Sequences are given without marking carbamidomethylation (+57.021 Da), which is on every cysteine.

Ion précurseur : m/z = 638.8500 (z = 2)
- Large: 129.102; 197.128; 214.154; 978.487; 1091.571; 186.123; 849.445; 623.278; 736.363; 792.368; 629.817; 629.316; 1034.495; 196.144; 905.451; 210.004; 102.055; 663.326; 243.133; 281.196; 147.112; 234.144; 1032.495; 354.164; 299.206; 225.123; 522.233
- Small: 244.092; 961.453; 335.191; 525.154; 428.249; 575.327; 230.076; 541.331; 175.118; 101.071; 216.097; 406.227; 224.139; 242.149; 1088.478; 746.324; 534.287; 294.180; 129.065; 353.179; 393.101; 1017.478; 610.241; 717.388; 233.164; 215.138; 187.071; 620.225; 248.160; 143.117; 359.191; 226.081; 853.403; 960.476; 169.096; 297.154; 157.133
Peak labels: 129.102 = y1-18, 978.487 = y9, 1091.571 = y10, 186.123 = b2, 849.445 = y8, 623.278 = y6, 736.363 = y7, 102.055 = imm. E, 281.196 = b3-18, 147.112 = y1, 299.206 = b3, 522.233 = y5, 961.453 = y9-17, 428.249 = b4, 541.331 = b5, 960.476 = y9-18, 169.096 = b2-17
Shortlist:
* GKLELITGCSAK | 99%
PTMs: only the fixed ones; Elemental formula: C54H97N15O18S; Monoisotopic mass: 1275.6857 Da; Bond coverage: 7 of 11; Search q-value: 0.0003; Source protein: Tubulin-folding cofactor B-like (LOC116292712, A0A6P8HHQ1); Order not shown by the fragments: G1-K2, G8-A11

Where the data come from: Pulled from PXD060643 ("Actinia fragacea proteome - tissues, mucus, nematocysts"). Organism of origin: Actinia fragacea. The digest was prepared with trypsin. Source instrument: Q Exactive HF.